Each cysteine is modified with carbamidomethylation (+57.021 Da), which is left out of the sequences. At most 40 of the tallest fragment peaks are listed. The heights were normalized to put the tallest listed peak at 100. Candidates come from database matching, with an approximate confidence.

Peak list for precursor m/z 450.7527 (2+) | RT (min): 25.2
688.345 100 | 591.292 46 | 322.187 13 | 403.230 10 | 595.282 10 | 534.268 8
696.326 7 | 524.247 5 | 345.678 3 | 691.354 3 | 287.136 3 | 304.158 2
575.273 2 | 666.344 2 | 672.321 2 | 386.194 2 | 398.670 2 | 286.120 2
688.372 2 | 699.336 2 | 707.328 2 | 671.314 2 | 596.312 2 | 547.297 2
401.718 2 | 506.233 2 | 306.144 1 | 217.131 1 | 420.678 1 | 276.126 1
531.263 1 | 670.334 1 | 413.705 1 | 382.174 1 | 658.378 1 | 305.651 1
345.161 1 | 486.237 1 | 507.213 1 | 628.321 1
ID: VLPGMVER - secure, 99%
Modified residues: none | Chemical formula: C39H69N11O11S | Calculated monoisotopic mass: 899.4899 Da | Mass error: +1.1 ppm | Bond coverage: 5 of 7 | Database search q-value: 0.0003 | Taxon: Caulobacter vibrioides | Order not shown by the fragments: V1-L2, E7-R8
Annotated peaks:
304.158  y_2
403.230  y_3
534.268  y_4
591.292  y_5
688.345  y_6
287.136  y_2-NH3
670.334  y_6-H2O
671.314  y_6-NH3
286.120  int PGM

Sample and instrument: The sample was obtained from Caulobacter vibrioides NA1000. Conditions of this sample: strain: NA1000; medium: PYE. Enzyme: trypsin. MS instrument: timsTOF Pro.